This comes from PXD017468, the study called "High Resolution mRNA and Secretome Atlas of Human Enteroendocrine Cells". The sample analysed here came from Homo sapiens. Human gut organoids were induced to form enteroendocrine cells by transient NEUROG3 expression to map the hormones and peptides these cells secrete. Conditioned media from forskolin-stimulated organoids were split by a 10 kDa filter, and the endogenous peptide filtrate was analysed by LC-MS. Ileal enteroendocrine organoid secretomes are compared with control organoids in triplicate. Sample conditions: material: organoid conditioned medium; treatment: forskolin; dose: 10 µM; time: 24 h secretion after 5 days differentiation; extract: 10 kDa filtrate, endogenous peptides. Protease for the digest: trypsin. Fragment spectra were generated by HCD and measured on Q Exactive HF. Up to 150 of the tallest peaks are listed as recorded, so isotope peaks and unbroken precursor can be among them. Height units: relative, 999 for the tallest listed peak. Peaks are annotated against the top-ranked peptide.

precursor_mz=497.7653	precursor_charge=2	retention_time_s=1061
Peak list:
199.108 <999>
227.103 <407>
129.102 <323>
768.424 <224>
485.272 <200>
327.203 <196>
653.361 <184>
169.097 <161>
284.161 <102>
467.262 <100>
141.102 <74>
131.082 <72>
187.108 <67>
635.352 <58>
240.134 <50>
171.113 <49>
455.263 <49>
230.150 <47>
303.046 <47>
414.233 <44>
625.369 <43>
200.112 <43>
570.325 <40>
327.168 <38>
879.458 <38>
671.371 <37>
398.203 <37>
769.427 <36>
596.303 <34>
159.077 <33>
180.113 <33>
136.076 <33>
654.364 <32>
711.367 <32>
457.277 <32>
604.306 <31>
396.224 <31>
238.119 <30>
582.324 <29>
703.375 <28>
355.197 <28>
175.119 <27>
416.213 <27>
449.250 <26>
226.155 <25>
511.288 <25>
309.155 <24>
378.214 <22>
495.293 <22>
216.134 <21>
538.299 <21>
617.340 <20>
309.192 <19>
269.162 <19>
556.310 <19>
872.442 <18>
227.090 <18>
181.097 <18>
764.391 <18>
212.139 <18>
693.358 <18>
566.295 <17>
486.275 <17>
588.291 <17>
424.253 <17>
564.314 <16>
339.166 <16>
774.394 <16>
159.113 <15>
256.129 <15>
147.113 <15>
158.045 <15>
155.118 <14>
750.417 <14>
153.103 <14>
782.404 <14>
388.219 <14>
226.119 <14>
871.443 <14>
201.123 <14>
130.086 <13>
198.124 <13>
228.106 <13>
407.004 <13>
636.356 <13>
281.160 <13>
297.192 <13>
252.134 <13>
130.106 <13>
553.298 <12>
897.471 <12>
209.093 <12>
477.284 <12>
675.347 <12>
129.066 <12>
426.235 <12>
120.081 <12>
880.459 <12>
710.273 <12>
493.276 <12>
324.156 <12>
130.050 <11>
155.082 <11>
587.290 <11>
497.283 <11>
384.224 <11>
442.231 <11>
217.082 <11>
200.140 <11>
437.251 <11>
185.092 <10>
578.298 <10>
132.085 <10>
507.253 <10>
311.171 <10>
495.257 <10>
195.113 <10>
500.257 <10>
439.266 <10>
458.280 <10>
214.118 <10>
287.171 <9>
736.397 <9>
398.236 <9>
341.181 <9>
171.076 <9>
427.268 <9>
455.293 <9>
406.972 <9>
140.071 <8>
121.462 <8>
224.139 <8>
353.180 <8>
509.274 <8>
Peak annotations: y2 at 187.108 | y3 at 284.161 | y4 at 355.197 | y5 at 442.231 | y6 at 570.325 | y7 at 671.371 | y8 at 768.424 | y9 at 897.471 | b2 at 227.103 | b3 at 324.156 | b5 at 553.298 | b7 at 711.367 | b9 at 879.458 | y2-H2O at 169.097 | y7-H2O at 653.361 | y8-H2O at 750.417 | b2-H2O at 209.093 | b7-H2O at 693.358 | a2 at 199.108 | internal SA-CO at 131.082 | internal SA at 159.077 | internal KS-H2O at 198.124 | internal TK-H2O at 212.139 | internal KS at 216.134 | internal TK at 230.150 | internal SAP-H2O at 238.119 | internal APA at 240.134 | internal SAP at 256.129 | internal KSA-H2O at 269.162 | internal KSA at 287.171 | internal PTK-H2O at 309.192 | internal SAPA at 327.168 | internal PTK at 327.203 | internal KSAP at 384.224 | internal TKSA at 388.219 | internal PTKS at 414.233 | internal PTKSA at 485.272 | internal PTKSAP at 582.324 | internal SA-CO iso1 at 132.085 | a2 iso1 at 200.112 | b2 iso1 at 228.106 | internal PTKSA iso1 at 486.275 | y7-H2O iso1 at 654.364 | y8 iso1 at 769.427 | b9 iso1 at 880.459
Matches:
1. PEPTKSAPAP [99%]
Elemental formula: C44H71N11O15; Error: +2.9 ppm; Share of listed intensity explained: 63%; From protein: Histone H2B type 1-D (H2BC5, P58876); Species: Homo sapiens; Neutral mass: 993.516 Da; Specificity: one end was not made by the enzyme; Residues the ladder does not order: none